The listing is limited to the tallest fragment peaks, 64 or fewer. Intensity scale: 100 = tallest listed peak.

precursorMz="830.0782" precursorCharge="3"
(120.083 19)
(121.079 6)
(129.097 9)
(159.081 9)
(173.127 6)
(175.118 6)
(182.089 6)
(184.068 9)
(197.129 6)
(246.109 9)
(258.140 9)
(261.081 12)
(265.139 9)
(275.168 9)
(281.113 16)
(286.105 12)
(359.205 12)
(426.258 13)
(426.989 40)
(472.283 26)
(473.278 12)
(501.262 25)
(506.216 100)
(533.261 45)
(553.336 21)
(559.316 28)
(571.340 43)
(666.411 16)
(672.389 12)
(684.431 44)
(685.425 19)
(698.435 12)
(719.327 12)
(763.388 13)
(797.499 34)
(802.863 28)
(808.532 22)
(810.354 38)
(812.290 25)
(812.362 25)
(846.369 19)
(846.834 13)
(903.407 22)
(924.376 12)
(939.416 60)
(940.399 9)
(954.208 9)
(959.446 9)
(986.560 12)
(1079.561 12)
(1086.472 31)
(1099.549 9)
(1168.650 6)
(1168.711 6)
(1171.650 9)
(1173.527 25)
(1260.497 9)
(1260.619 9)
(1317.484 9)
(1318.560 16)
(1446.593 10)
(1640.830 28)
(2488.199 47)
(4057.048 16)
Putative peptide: LSSAVLLLSSAEGSSFENYEEAGK (high)
Mods: none | Chemical formula: C108H170N26O41 | Theoretical neutral mass: 2487.2017 Da | Explained intensity: 41% | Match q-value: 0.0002 | Neutral mass: 2487.213 Da
Labelled peaks:
(120.083 19) (imm(F))
(121.079 6) (none)
(129.097 9) (none)
(159.081 9) (none)
(173.127 6) (a2)
(175.118 6) (none)
(182.089 6) (none)
(184.068 9) (none)
(197.129 6) (none)
(246.109 9) (SSA internal)
(258.140 9) (y3-NH3)
(261.081 12) (none)
(265.139 9) (none)
(275.168 9) (y3)
(281.113 16) (none)
(286.105 12) (none)
(359.205 12) (none)
(426.258 13) (none)
(426.989 40) (none)
(472.283 26) (none)
(473.278 12) (none)
(501.262 25) (none)
(506.216 100) (none)
(533.261 45) (y5)
(553.336 21) (b6-H2O)
(559.316 28) (none)
(571.340 43) (b6)
(666.411 16) (b7-H2O)
(672.389 12) (none)
(684.431 44) (b7)
(685.425 19) (none)
(698.435 12) (none)
(719.327 12) (none)
(763.388 13) (none)
(797.499 34) (b8)
(802.863 28) (none)
(808.532 22) (none)
(810.354 38) (y7)
(812.290 25) (none)
(812.362 25) (none)
(846.369 19) (y16^2)
(846.834 13) (none)
(903.407 22) (none)
(924.376 12) (none)
(939.416 60) (y8)
(940.399 9) (none)
(954.208 9) (none)
(959.446 9) (y18^2)
(986.560 12) (none)
(1079.561 12) (none)
(1086.472 31) (y9)
(1099.549 9) (none)
(1168.650 6) (none)
(1168.711 6) (none)
(1171.650 9) (b12)
(1173.527 25) (y10)
(1260.497 9) (none)
(1260.619 9) (none)
(1317.484 9) (none)
(1318.560 16) (none)
(1446.593 10) (y13)
(1640.830 28) (none)
(2488.199 47) (parent)
(4057.048 16) (none)

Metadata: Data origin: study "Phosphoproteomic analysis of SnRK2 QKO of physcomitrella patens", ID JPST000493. Phosphopeptide analysis by LC-MS/MS on a TripleTOF 5600; identification with Mascot and label-free quantification with Skyline. Sample conditions: organism: Physcomitrella patens. Proteins were cut into peptides with trypsin. Recorded on TripleTOF 5600.